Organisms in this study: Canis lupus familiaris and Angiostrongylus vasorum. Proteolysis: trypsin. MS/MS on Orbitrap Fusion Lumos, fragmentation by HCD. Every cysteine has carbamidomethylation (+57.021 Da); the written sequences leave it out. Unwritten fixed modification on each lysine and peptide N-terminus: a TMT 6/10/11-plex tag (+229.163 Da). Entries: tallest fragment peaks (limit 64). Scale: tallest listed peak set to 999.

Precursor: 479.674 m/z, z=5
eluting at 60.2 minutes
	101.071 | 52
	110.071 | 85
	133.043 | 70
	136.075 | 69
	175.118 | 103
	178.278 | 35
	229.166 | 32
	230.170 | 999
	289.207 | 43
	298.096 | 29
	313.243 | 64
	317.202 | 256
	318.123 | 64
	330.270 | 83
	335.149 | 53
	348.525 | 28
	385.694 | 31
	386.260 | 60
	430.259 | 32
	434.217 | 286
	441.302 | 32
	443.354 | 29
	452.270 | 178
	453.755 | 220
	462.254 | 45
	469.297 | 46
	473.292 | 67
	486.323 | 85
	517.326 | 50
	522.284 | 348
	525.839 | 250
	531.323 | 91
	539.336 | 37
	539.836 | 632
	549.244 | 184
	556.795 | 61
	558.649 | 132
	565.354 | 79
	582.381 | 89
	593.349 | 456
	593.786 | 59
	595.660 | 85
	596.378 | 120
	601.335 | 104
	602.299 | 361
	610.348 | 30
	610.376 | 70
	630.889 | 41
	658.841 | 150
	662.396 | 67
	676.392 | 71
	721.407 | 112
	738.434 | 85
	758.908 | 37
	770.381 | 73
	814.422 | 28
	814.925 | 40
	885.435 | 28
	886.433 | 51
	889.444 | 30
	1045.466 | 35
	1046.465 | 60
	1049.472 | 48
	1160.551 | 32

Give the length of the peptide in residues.
Length: 13 residues.

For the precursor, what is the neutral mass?
Applying (m/z − 1.00728) × 5 yields 2393.334 Da.

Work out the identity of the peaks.
intact tag at 230.170 | b5++ at 539.836 | b3 at 593.349 | y7++ at 602.299 | y6++ at 522.284 | y3 at 434.217 | b1 at 317.202 | y5++ at 453.755 | y4 at 549.244 | a2 at 452.270 | y8++ at 658.841 | y9+++ at 558.649 | b6++ at 596.378 | b4 at 721.407 | y10+++ at 601.335 | y1 at 175.118 | b5-NH3++ at 531.323 | QK internal at 486.323 | H immonium at 110.071 | a3 at 565.354 | CHKD internal at 770.381 | b7++ at 676.392 | C(cam) immonium at 133.043 | Y immonium at 136.075 | KD internal at 473.292 | y2-NH3 at 318.123 | y7-NH3++ at 593.786 | y2 at 335.149 | Q immonium at 101.071 | b2-H2O at 462.254 | a1 at 289.207 | HKD internal at 610.348 | CH internal at 298.096 | y6+++ at 348.525

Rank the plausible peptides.
SYLQKICHKDVCR
Probability correct: 99%

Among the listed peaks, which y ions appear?
y1, y2, y3, y4, y5, y6, y7, y8, y9 and y10.

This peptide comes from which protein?
Complement C3 (LOC484960, A0A8C0P4C6, Canis lupus), residues 1499 to 1511.

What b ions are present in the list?
b1, b3, b4, b5, b6 and b7.

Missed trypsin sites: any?
Uncut after K5 and K9; total 2.